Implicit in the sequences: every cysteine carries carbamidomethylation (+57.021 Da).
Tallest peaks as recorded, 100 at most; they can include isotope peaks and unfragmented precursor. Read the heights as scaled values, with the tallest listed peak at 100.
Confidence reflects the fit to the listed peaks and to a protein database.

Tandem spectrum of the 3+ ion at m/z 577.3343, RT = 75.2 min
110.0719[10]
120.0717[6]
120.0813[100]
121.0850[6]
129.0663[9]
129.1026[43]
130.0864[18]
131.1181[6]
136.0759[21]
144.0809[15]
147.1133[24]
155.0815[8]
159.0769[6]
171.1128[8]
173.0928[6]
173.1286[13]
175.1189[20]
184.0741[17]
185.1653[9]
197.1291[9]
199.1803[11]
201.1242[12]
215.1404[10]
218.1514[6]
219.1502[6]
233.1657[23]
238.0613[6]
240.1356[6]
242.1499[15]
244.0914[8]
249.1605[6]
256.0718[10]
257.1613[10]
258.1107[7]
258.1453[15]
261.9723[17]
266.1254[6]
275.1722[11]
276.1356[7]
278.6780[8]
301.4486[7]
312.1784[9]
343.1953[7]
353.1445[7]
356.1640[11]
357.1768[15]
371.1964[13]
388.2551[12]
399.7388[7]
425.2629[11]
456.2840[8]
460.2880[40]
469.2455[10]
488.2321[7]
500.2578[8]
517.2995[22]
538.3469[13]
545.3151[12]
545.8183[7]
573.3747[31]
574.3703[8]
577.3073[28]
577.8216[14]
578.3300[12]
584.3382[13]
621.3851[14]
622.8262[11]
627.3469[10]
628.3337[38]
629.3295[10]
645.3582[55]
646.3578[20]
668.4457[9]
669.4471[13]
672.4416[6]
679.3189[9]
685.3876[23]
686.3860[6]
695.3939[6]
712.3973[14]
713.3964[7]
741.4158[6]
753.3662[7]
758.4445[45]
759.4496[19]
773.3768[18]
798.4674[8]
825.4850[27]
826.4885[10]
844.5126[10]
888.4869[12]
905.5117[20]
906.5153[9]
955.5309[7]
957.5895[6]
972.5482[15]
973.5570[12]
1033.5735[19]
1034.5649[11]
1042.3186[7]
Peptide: VKNEIIGAFIQELQK
Confidence: 99%
Chemical formula: C79H132N20O23
Calculated mass: 1728.9774 Da
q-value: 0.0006
Observed mass: 1728.981 Da
Order taken from the database: V1-I5, G7-A8
Identified fragments: 120.0813 [immonium F], 121.0850 [immonium F isotope], 129.1026 [y1-18], 130.0864 [y1-17], 147.1133 [y1], 242.1499 [int. IGA], 257.1613 [y2-18], 258.1453 [y2-17], 275.1722 [y2], 276.1356 [int. GAF], 357.1768 [int. NEI], 371.1964 [int. IQE], 388.2551 [y3], 517.2995 [y4], 584.3382 [b5], 627.3469 [y5-18], 628.3337 [y5-17], 645.3582 [y5], 646.3578 [y5 isotope], 741.4158 [y6-17], 758.4445 [y6], 759.4496 [y6 isotope], 825.4850 [b8], 826.4885 [b8 isotope], 888.4869 [y7-17], 905.5117 [y7], 906.5153 [y7 isotope], 955.5309 [b9-17], 972.5482 [b9], 973.5570 [b9 isotope], 1033.5735 [y9]

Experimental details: Taxon: Danio rerio. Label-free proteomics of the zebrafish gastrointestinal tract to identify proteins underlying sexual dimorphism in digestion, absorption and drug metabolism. Sample details: material: gastrointestinal tract. The enzyme used for digestion was trypsin. Setup: Q Exactive HF, HCD.